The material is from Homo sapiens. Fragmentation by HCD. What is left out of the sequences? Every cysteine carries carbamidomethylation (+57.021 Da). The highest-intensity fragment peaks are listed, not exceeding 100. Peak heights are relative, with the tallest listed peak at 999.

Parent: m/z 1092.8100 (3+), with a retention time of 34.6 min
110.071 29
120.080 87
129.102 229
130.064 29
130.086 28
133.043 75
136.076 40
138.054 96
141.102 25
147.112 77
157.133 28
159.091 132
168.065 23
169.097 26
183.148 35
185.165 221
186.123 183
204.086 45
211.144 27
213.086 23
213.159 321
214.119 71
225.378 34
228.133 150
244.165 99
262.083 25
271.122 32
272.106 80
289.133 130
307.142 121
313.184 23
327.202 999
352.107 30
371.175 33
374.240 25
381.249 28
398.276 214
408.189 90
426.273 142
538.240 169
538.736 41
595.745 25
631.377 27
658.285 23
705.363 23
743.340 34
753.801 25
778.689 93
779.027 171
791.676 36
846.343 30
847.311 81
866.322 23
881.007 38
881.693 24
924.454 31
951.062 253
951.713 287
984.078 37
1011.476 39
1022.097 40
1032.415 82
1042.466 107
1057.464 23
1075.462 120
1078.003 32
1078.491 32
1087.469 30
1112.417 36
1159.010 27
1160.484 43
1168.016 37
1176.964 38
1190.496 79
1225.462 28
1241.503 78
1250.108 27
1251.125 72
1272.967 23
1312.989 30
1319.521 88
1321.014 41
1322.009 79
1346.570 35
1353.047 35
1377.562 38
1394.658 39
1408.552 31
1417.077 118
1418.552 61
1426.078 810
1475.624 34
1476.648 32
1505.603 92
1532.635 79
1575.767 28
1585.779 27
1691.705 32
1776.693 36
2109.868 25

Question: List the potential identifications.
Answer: VLNVPLCKEDCEQWWEDCRTSYTCK (0.99)

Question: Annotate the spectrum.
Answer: 147.112 (y1), 307.142 (y2), 408.189 (y3), 658.285 (y5), 1075.462 (y8), 538.240 (y8(2+)), 1190.496 (y9), 595.745 (y9(2+)), 1319.521 (y10), 1505.603 (y11), 1691.705 (y12), 846.343 (y12(2+)), 1112.417 (y16(2+)), 1176.964 (y17(2+)), 1321.014 (y19(2+)), 1377.562 (y20(2+)), 1426.078 (y21(2+)), 1475.624 (y22(2+)), 984.078 (y22(3+)), 1532.635 (y23(2+)), 1022.097 (y23(3+)), 213.159 (b2), 327.202 (b3), 426.273 (b4), 129.102 (y1-18), 130.086 (y1-17), 289.133 (y2-18), 1057.464 (y8-18), 1417.077 (y21-18(2+)), 1476.648 (b23-18(2+)), 185.165 (a2), 398.276 (a4), 183.148 (int PL-28), 186.123 (int NV-28), 211.144 (int PL), 214.119 (int NV), 228.133 (int LN), 262.083 (int TC), 371.175 (int PLC), 743.340 (int PLCKED), 133.043 (imm. C(cam)), 136.076 (imm. Y), 159.091 (imm. W)